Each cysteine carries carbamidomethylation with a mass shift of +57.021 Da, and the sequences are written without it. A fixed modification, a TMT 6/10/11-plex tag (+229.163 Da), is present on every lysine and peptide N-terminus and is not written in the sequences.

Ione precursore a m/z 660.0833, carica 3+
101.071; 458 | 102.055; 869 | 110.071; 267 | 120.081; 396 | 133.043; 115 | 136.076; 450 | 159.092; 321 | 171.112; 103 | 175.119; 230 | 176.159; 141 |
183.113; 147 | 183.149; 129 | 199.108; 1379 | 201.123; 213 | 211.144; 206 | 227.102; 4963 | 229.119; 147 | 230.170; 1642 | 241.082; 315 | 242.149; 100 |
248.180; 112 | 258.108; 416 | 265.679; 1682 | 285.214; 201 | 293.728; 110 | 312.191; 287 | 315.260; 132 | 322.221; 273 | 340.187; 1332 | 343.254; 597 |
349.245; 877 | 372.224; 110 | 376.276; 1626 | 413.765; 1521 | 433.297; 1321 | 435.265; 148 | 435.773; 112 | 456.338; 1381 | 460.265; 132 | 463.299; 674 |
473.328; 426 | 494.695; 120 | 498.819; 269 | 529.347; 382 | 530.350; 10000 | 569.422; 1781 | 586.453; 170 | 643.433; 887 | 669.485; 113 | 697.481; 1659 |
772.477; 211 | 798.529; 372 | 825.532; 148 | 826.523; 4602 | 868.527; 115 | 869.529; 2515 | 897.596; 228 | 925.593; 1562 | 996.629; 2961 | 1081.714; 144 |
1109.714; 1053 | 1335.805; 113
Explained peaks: 376.276 (y1), 433.297 (y2), 530.350 (y3), 265.679 (y3²⁺), 643.433 (y4), 322.221 (y4²⁺), 772.477 (y5), 869.529 (y6), 435.265 (y6²⁺), 343.254 (b1), 456.338 (b2), 569.422 (b3), 697.481 (b4), 826.523 (b5), 925.593 (b6), 996.629 (b7), 1109.714 (b8), 1335.805 (b10), 315.260 (a1), 669.485 (a4), 798.529 (a5), 897.596 (a6), 1081.714 (a8), 171.112 (int(VA)), 183.149 (int(LP-CO)), 199.108 (int(PE-CO)), 201.123 (int(EV-CO)), 211.144 (int(LP)), 227.102 (int(PE)), 229.119 (int(EV)), 242.149 (int(LQ)), 258.108 (int(QE)), 340.187 (int(LPE)), 101.071 (Q immonium), 102.055 (E immonium), 230.170 (whole tag)
Match: LLLQEVALPEIPGK
P(correct): 99%
Modifications: only the fixed ones
Precursor mass error: +0.0 ppm
Protein's organism: Bos taurus

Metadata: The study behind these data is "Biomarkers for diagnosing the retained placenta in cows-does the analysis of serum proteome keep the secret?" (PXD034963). The sample analysed here came from Bos taurus. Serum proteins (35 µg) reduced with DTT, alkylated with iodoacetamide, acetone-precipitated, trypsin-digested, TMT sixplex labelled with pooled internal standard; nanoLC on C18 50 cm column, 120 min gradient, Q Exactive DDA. Conditions of this sample: material: serum; time: 12-24 h after calving; mixed groups: retained placenta and physiologic puerperium samples plus pooled internal standard. Enzymatic digestion was performed using trypsin. The measurements were made on Q Exactive.